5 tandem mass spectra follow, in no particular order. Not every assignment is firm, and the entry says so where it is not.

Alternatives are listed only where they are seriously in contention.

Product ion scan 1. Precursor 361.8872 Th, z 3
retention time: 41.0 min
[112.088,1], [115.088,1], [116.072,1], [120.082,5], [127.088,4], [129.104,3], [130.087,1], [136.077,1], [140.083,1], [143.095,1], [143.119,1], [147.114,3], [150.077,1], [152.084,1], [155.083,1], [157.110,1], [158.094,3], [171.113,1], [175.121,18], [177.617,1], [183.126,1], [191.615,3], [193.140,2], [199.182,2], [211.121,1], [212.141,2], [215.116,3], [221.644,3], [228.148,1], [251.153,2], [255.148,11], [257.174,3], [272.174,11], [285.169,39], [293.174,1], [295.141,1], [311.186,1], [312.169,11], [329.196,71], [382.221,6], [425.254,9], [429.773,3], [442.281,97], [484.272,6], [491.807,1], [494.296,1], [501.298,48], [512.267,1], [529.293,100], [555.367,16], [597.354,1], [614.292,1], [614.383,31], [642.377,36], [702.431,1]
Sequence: RAGPFILGPR (very high, 99%)
Intensity explained: 92%
Protein match: Serine/threonine-protein kinase 40 (STK40, Q8N2I9)
Observed mass: 1082.640 Da
Fragment annotation: 175.121 y1+ | 272.174 y2+ | 329.196 y3+ | 442.281 y4+ | 221.644 y4++ | 555.367 y5+ | 702.431 y6+ | 228.148 b2+ | 285.169 b3+ | 382.221 b4+ | 191.615 b4++ | 529.293 b5+ | 642.377 b6+ | 157.110 y1-H2O+ | 158.094 y1-NH3+ | 255.148 y2-NH3+ | 311.186 y3-H2O+ | 312.169 y3-NH3+ | 425.254 y4-NH3+ | 211.121 b2-NH3+ | 512.267 b5-NH3+ | 257.174 a3+ | 501.298 a5+ | 614.383 a6+ | 127.088 int GP-CO | 143.119 int LG-CO | 155.083 int GP | 171.113 int LG | 112.088 imm. R-NH3 | 120.082 imm. F

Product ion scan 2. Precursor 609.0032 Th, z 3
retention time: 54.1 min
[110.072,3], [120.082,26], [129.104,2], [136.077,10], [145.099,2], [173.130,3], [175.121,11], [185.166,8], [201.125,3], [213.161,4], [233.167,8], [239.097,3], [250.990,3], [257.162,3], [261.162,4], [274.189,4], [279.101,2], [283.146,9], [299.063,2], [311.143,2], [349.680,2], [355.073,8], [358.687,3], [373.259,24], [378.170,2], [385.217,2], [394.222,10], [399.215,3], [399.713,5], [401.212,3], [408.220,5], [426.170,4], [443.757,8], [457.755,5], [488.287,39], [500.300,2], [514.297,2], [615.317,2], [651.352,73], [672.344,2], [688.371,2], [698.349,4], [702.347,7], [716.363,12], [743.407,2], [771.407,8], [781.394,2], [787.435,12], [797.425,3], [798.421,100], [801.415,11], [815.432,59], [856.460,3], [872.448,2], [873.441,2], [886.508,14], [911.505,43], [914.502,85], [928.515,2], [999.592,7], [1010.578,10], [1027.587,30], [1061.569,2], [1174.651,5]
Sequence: LSERETVVIFYDVVR (very high, 99%)
Intensity explained: 88%
Protein match: Serine/threonine-protein kinase 40 (STK40, Q8N2I9)
Observed mass: 1823.988 Da
Fragment annotation: 175.121 y1+ | 274.189 y2+ | 373.259 y3+ | 488.287 y4+ | 651.352 y5+ | 798.421 y6+ | 399.713 y6++ | 911.505 y7+ | 1010.578 y8+ | 856.460 y14++ | 201.125 b2+ | 615.317 b5+ | 716.363 b6+ | 358.687 b6++ | 815.432 b7+ | 408.220 b7++ | 914.502 b8+ | 457.755 b8++ | 1027.587 b9+ | 514.297 b9++ | 1174.651 b10+ | 257.162 y2-NH3+ | 781.394 y6-NH3+ | 698.349 b6-H2O+ | 349.680 b6-H2O++ | 797.425 b7-H2O+ | 399.215 b7-H2O++ | 173.130 a2+ | 688.371 a6+ | 787.435 a7+ | 886.508 a8+ | 999.592 a9+ | 185.166 int VI-CO | 213.161 int VI | 233.167 int IF-CO | 261.162 int IF | 279.101 int YD | 283.146 int FY-CO | 311.143 int FY | 378.170 int YDV | 426.170 int FYD | 120.082 imm. F | 136.077 imm. Y

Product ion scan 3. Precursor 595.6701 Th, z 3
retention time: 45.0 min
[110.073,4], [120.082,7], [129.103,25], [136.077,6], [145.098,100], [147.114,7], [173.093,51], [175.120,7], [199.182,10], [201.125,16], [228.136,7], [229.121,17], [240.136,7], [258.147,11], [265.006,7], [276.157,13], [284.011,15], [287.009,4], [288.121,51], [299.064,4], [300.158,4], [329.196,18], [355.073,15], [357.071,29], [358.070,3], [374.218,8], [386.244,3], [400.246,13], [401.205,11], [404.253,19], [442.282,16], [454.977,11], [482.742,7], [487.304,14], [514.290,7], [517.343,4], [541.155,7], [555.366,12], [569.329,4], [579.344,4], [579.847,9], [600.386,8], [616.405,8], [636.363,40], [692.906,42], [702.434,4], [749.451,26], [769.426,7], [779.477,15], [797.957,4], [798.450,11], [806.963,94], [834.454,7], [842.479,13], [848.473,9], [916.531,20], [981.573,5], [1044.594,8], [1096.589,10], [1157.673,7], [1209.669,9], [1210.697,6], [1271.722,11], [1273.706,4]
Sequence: TADLINLQHYVIKEK (very high, 99%)
Intensity explained: 69%
Protein match: Serine/threonine-protein kinase 40 (STK40, Q8N2I9)
Observed mass: 1783.988 Da
Fragment annotation: 147.114 y1+ | 276.157 y2+ | 404.253 y3+ | 517.343 y4+ | 616.405 y5+ | 779.477 y6+ | 916.531 y7+ | 1044.594 y8+ | 1157.673 y9+ | 579.344 y9++ | 1271.722 y10+ | 636.363 y10++ | 692.906 y11++ | 749.451 y12++ | 806.963 y13++ | 842.479 y14++ | 173.093 b2+ | 288.121 b3+ | 401.205 b4+ | 514.290 b5+ | 129.103 y1-H2O+ | 258.147 y2-H2O+ | 386.244 y3-H2O+ | 797.957 y13-H2O++ | 798.450 y13-NH3++ | 145.098 a2+ | 201.125 int DL-CO | 228.136 int IN | 229.121 int DL | 300.158 int ADL | 110.073 imm. H | 136.077 imm. Y

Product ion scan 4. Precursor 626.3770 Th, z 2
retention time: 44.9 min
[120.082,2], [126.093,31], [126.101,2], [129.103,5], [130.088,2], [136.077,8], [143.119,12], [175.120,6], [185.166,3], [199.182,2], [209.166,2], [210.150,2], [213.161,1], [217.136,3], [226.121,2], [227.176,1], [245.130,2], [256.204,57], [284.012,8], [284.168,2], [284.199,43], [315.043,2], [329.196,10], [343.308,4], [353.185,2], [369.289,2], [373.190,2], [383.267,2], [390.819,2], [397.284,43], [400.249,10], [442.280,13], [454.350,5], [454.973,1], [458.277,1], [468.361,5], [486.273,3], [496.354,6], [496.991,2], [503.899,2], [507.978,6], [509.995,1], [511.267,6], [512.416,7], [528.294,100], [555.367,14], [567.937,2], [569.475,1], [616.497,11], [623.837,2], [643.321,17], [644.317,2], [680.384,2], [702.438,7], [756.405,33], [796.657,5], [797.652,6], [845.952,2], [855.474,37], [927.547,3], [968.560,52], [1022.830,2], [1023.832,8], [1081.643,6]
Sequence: K[Acetyl]LLVLDPQQR (moderate, 75%); alternatively [Acetyl]-KLLVLDPQQR (very low, 25%)
Protein match: Serine/threonine-protein kinase 40 (STK40, Q8N2I9)
Observed mass: 1250.739 Da
Fragment annotation (top candidate): 175.120 y1+ | 528.294 y4+ | 643.321 y5+ | 756.405 y6+ | 855.474 y7+ | 968.560 y8+ | 1081.643 y9+ | 284.199 b2+ | 397.284 b3+ | 496.354 b4+ | 511.267 y4-NH3+ | 143.119 a1+ | 256.204 a2+ | 369.289 a3+ | 468.361 a4+ | 185.166 int LV-CO | 199.182 int LL-CO | 213.161 int LV | 226.121 int PQ | 227.176 int LL | 126.093 imm. K(ac)-NH3

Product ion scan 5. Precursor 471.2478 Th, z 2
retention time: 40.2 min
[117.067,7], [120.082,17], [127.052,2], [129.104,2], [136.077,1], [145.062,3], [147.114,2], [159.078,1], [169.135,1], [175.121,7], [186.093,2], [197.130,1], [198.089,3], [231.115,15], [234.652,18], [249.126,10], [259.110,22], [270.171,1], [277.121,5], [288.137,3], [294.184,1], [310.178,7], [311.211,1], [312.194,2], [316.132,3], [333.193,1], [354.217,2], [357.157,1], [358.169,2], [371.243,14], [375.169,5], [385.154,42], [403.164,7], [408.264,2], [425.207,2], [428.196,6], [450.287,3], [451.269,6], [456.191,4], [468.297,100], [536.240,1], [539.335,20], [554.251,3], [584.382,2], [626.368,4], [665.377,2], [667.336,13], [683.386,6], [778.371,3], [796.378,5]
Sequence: [Gln->pyro-Glu]-QFGSAPPVR (very high, 99%)
Intensity explained: 81%
Protein match: Serine/threonine-protein kinase 40 (STK40, Q8N2I9)
Observed mass: 940.481 Da
Fragment annotation: 175.121 y1+ | 371.243 y3+ | 468.297 y4+ | 234.652 y4++ | 539.335 y5+ | 270.171 y5++ | 626.368 y6+ | 683.386 y7+ | 259.110 b2+ | 316.132 b3+ | 403.164 b4+ | 354.217 y3-NH3+ | 450.287 y4-H2O+ | 451.269 y4-NH3+ | 665.377 y7-H2O+ | 333.193 y7-H2O++ | 385.154 b4-H2O+ | 456.191 b5-H2O+ | 231.115 a2+ | 288.137 a3+ | 375.169 a4+ | 117.067 int GS-CO | 127.052 int GS-H2O | 145.062 int GS | 159.078 int SA | 169.135 int PV-CO | 197.130 int PV | 294.184 int PPV | 120.082 imm. F

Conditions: The sample material stems from Homo sapiens. Cleavage enzyme: trypsin. Frag. method: HCD.